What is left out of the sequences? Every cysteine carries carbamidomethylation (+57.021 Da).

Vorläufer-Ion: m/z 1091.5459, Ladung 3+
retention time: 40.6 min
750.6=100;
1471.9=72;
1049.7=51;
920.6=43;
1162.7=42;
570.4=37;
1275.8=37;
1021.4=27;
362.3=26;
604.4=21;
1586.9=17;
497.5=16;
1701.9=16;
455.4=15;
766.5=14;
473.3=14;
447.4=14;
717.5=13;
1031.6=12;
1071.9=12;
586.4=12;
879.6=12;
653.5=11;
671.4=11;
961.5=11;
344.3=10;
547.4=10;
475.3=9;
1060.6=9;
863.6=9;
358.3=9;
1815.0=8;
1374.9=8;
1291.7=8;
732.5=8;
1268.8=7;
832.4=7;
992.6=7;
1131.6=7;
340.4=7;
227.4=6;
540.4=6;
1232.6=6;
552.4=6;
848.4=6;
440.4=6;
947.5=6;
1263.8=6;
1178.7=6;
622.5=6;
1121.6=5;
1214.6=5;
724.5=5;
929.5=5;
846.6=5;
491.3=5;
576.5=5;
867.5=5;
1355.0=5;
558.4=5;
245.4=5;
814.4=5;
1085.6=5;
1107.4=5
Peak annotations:
362.3 → b3
440.4 → y4
447.4 → a4
475.3 → b4
497.5 → y5
586.4 → b5-H2O
604.4 → b5
653.5 → y7
717.5 → b6
732.5 → y8-H2O
750.6 → y8
814.4 → b7-H2O
832.4 → b7
846.6 → y9-NH3
863.6 → y9
920.6 → y10
961.5 → b8
1021.4 → y20++
1031.6 → y11-H2O
1049.7 → y11
1060.6 → b9
1071.9 → y21++
1107.4 → y22++
1131.6 → b10
1162.7 → y12
1214.6 → b11-H2O
1232.6 → b11
1275.8 → y13
1374.9 → y14
1471.9 → y15
1586.9 → y16
1701.9 → y17
1815.0 → y18
Leading candidate: MDDIEIDEVATPELDDPVLIEGLPGVGHVGK
Certainty: 0.99
Calculated mass: 3271.6170 Da; Share of listed intensity explained: 72%; Cleavages seen: 23 of 30; Neutral mass: 3271.616 Da

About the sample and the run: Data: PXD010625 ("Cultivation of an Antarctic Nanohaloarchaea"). Cell pellet bead-beaten in RIPA buffer; proteins separated on 3-8% Tris-acetate gel, silver-stained, sliced by size range, reduced, alkylated, trypsin-digested in gel; nanoLC-MS/MS on Orbitrap Fusion Lumos. Recorded for this sample: run type: fraction series; organism: Candidatus Nanohaloarchaeum antarcticus with Halorubrum lacusprofundi (enrichment co-culture); material: cells (whole cell protein extract); extract: SDS-PAGE gel slice, in-gel trypsin digest; fraction: gel slice below 52 kDa. The digest was prepared with trypsin. The instrument in this experiment was Orbitrap Fusion Lumos. The fragment scans are low resolution (about ±0.5 m/z).